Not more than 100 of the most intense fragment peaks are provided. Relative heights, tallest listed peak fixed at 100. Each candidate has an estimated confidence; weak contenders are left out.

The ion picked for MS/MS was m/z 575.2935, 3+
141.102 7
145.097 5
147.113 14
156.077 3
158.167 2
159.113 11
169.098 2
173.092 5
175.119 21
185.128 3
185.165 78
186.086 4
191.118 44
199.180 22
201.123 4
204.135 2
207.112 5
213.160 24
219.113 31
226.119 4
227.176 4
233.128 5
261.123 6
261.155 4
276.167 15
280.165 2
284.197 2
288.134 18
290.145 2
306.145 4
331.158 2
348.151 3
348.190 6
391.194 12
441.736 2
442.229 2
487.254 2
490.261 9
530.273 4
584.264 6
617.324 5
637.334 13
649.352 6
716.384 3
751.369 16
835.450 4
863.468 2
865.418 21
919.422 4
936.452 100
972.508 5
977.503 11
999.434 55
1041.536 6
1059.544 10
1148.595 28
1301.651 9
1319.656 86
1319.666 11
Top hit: FASVPYSHSVSTISNK, very strong
Mods: none | Monoisotopic mass: 1722.8577 Da | Error: +0.6 ppm | Cleavages seen: 10 of 15 | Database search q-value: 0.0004 | Observed mass: 1722.859 Da
Identified fragments:
mz,ion
147.11,y(1)
261.16,y(2)
348.19,y(3)
649.35,y(6)
835.45,y(8)
972.51,y(9)
1059.54,y(10)
530.27,y(10)++
1319.66,y(12)
219.11,b(2)
306.15,b(3)
331.16,y(3)-NH3
1041.54,y(10)-H2O
1301.65,y(12)-H2O
288.13,b(3)-H2O
191.12,a(2)

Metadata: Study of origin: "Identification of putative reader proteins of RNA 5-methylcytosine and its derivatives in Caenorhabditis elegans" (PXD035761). The sample derives from Caenorhabditis elegans. RNA pulldown study to find proteins that read 5-methylcytosine (m5C) and its oxidised derivatives (hm5C, hm5Cm, f5C) in C. elegans. Biotinylated RNA baits carrying modified cytosines in single-strand, double-strand and loop contexts were incubated with whole-worm lysates from gravid adults, with beads-only and unmodified-C baits as controls, in biological triplicate. The proteins were cleaved with trypsin. Mass spectrometer used: Q Exactive. Fragment m/z values are singly charged equivalents where a charge could be assigned, and as recorded otherwise.